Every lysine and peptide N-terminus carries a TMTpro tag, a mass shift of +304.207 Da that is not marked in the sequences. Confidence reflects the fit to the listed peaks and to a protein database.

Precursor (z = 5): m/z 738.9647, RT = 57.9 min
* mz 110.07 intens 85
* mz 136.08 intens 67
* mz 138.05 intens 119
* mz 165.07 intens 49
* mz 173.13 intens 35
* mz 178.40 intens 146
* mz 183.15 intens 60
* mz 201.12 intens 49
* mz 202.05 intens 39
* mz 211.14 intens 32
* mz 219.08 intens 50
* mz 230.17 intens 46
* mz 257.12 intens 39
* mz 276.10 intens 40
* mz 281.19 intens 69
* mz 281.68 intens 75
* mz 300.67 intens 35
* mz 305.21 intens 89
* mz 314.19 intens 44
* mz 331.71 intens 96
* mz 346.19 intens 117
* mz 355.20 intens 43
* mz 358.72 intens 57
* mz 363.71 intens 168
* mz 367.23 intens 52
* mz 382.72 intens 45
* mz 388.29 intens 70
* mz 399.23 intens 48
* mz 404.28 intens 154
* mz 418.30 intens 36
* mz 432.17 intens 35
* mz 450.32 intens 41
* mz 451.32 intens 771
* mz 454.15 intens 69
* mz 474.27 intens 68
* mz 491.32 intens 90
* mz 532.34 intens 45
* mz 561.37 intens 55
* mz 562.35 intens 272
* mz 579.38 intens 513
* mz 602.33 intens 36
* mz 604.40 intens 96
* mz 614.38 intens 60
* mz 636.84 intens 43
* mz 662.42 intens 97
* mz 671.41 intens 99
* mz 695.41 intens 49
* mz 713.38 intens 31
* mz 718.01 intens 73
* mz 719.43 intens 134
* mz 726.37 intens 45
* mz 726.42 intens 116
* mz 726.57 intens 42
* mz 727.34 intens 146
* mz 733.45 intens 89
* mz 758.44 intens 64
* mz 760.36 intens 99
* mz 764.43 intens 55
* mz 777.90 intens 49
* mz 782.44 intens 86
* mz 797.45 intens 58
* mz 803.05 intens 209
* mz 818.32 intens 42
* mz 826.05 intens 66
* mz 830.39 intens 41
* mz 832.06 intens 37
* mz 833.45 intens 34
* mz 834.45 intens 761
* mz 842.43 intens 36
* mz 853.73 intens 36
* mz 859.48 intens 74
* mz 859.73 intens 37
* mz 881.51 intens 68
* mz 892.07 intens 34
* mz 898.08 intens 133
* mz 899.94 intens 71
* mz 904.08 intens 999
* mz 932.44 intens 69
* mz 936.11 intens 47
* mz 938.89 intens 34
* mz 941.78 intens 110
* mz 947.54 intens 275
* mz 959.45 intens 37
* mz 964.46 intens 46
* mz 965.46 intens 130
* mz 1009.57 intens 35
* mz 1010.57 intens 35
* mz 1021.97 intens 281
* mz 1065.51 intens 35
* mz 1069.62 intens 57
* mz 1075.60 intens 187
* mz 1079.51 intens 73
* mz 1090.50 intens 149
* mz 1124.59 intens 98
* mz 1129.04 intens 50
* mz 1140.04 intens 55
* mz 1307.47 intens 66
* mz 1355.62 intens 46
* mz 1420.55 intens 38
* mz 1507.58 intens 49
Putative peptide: VSLDDLQQSIEEDEDHVQSTDIAAM(ox)QK + a sodium ion in place of a proton (+21.982 Da) (site open) (very likely, 90%)
Species: Saccharomyces cerevisiae | Observed mass: 3689.787 Da
Peak assignments:
- 110.07: immonium H
- 281.68: y2-NH3++
- 305.21: whole tag
- 331.71: y3-CH4SO++
- 355.20: y3-NH3++
- 363.71: y3++
- 367.23: y4-CH4SO++
- 399.23: y4++
- 404.28: b1
- 432.17: int. QSTD
- 451.32: y1
- 491.32: b2
- 561.37: y2-H2O
- 562.35: y2-NH3
- 579.38: y2
- 604.40: b3
- 662.42: y3-CH4SO
- 719.43: b4
- 726.42: y3
- 733.45: y4-CH4SO
- 797.45: y4
- 834.45: b5
- 947.54: b6
- 1075.60: b7
- 1090.50: b16++
- 1140.04: b17++
- 1355.62: b21++

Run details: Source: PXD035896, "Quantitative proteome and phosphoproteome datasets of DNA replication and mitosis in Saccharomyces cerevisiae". The sample is from Saccharomyces cerevisiae. Recorded for this sample: strain: W303; material: cells; genotype: wild type; medium: YEPD (yeast extract, peptone, glucose); method: TMT isobaric labelling. Protease for the digest: trypsin. MS2 fragmentation method: HCD.